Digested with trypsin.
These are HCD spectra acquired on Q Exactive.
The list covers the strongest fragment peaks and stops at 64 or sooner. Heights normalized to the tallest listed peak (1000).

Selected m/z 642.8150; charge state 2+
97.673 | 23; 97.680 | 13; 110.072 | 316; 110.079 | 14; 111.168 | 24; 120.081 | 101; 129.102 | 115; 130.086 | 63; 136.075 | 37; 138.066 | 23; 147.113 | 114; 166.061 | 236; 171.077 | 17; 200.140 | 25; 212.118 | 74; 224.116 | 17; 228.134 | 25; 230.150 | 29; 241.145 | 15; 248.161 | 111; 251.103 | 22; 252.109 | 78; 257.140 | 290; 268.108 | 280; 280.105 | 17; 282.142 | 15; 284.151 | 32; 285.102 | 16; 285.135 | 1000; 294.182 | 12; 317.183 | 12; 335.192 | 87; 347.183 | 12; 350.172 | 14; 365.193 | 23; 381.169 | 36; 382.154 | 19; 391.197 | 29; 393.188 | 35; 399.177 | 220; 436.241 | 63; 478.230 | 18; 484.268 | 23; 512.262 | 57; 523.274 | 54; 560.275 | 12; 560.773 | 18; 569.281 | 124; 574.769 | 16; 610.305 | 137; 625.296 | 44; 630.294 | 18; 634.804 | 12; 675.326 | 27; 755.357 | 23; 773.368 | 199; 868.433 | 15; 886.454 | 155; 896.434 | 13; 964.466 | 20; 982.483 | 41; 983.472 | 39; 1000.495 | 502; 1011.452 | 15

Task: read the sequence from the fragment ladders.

A precursor at m/z 642.8150 with charge 2+ means a neutral mass of 1283.615 Da.

Starting from water plus a proton (19.018), the y series reads from the C-terminus:
y1 147.113: +128.095 = K
y2 248.161: +101.048 = T
y3 335.192: +87.031 = S
y4 436.241: +101.049 = T
y5 523.274: +87.033 = S
y6 610.305: +87.031 = S
y7 773.368: +163.063 = Y
y8 886.454: +113.086 = L/I
y9 1000.495: +114.041 = N
From: last y ion; to: whole peptide (MH+); difference: 284.13 = a gap that fits F + H (order open)

The b series goes from the N-terminus, and its starting value is a proton (1.007):
b2 285.135: +284.128 = a gap that fits F + H (order open)
b3 399.177: +114.042 = N
b4 512.262: +113.085 = L/I
b5 675.326: +163.064 = Y

Partial sequence: {284.128}NLYSSTSTK. Any L could be I.

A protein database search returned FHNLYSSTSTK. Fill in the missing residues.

284.128 = FH (calculated 284.127)
Peptide mass: 1283.615 Da (calculated).

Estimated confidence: near certain, 99%
Peak assignments:
147.113,y(1)
248.161,y(2)
335.192,y(3)
436.241,y(4)
523.274,y(5)
610.305,y(6)
773.368,y(7)
886.454,y(8)
1000.495,y(9)
569.281,y(10) 2+
285.135,b(2)
399.177,b(3)
512.262,b(4)
675.326,b(5)
129.102,y(1)-H2O
130.086,y(1)-NH3
230.150,y(2)-H2O
317.183,y(3)-H2O
755.357,y(7)-H2O
982.483,y(9)-H2O
983.472,y(9)-NH3
560.275,y(10)-H2O 2+
560.773,y(10)-NH3 2+
381.169,b(3)-H2O
382.154,b(3)-NH3
257.140,a(2)
484.268,a(4)
200.140,internal-NL-CO
224.116,internal-HN-CO
228.134,internal-NL
251.103,internal-YS
252.109,internal-HN
365.193,internal-HNL
391.197,internal-NLY
478.230,internal-NLYS
110.072,immonium H
120.081,immonium F
136.075,immonium Y